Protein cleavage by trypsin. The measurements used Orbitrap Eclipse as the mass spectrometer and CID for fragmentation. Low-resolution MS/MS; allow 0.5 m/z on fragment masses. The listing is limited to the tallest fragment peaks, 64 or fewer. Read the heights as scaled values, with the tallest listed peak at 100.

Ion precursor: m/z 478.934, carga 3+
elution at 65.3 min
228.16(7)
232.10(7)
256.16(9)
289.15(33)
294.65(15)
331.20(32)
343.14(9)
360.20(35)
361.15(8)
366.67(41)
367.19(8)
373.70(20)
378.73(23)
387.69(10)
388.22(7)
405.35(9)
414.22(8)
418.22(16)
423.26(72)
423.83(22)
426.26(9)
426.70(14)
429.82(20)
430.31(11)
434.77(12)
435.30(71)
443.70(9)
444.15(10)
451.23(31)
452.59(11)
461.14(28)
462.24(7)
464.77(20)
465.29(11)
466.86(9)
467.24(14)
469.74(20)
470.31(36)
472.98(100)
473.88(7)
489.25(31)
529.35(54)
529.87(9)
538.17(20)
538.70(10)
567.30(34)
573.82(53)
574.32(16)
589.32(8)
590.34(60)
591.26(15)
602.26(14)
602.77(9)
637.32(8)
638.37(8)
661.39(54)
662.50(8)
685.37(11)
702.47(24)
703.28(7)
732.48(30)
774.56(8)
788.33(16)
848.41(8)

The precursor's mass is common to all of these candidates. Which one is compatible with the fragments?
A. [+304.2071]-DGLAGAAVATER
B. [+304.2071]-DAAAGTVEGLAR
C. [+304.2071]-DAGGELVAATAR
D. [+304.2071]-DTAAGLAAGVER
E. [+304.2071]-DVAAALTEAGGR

Selected: E, [+304.2071]-DVAAALTEAGGR.

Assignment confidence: almost certain
Peak annotations: [(232.10, "y2"), (289.15, "y3"), (360.20, "y4"), (489.25, "y5"), (774.56, "y8"), (387.69, "y8++"), (661.39, "b4"), (732.48, "b5"), (573.82, "b9++"), (602.26, "b10++"), (685.37, "y7-H2O"), (464.77, "b7-H2O++"), (529.35, "b8-H2O++"), (343.14, "y4-NH3 or y7-H2O++"), (423.26, "y9++ or b6++"), (590.34, "y6 or b3"), (472.98, "prec-H2O+++"), (361.15, "y4 isotope"), (662.50, "b4 isotope")]